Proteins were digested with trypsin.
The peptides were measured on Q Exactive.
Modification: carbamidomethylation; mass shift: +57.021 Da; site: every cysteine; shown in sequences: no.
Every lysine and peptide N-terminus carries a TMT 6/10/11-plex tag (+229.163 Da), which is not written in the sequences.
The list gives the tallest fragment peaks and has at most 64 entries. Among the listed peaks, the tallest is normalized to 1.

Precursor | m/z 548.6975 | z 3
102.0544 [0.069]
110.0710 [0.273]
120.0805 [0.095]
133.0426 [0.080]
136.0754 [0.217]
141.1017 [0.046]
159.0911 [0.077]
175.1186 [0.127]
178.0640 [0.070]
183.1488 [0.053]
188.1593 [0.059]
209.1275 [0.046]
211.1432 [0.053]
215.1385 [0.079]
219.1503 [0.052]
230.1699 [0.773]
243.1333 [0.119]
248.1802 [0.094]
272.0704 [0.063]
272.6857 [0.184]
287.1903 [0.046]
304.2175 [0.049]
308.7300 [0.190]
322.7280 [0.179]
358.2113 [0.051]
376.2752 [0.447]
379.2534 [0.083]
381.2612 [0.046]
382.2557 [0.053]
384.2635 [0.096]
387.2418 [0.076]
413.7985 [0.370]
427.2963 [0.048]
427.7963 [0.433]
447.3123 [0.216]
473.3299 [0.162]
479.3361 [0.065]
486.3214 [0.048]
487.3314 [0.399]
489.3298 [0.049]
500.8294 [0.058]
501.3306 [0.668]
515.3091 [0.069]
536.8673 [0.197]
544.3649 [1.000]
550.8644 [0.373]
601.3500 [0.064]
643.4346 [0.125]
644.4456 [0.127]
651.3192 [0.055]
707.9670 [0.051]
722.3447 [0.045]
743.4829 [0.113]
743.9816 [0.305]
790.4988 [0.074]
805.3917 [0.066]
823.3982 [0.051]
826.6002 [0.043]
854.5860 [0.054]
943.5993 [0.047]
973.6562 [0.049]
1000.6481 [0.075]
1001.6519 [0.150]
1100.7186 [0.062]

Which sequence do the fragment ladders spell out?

The uncharged mass of the precursor at m/z 548.6975 (3+) is 1643.071 Da.

From a start of water plus a proton (19.018), the y ions read from the C-terminal end:
y1 376.2752: +357.2574 = K(+229.16)
y2 447.3123: +71.0371 = A
y3 544.3649: +97.0526 = P
y4 643.4346: +99.0697 = V
y5 790.4988: +147.0642 = F
The whole peptide (MH+) lies 853.58 above the last y ion, matching a stretch of undetermined residues

b-ion ladder, read starting at the N-terminus, from a single proton (1.007):
b1 287.1903: +286.1830 = G with the terminal +229.16
b2 644.4456: +357.2553 = K(+229.16)
b4 854.5860: +210.1404 = maybe L/I + P; order not shown
b5 1001.6519: +147.0659 = F
b6 1100.7186: +99.0667 = V
Step from the last b ion to MH+ less water: 525.35 = a stretch of undetermined residues

Partial sequence: GK[gap 210.1404]FVPAK.

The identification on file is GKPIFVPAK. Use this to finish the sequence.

210.1404 Da is PI, whose residues add up to 210.137.
Peptide mass: 1643.074 Da (calculated).

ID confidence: 99%
Ion assignments:
  120.0805 immonium F
  183.1488 internal PI-CO
  211.1432 internal PI
  230.1699 cleaved tag
  272.6857 y(3)²⁺
  287.1903 b(1)
  322.7280 b(2)²⁺
  358.2113 internal PIF
  376.2752 y(1)
  387.2418 y(5)-NH3²⁺
  427.7963 b(4)²⁺
  447.3123 y(2)
  501.3306 b(5)²⁺
  544.3649 y(3)
  550.8644 b(6)²⁺
  643.4346 y(4)
  644.4456 b(2)
  790.4988 y(5)
  854.5860 b(4)
  973.6562 a(5)
  1001.6519 b(5)
  1100.7186 b(6)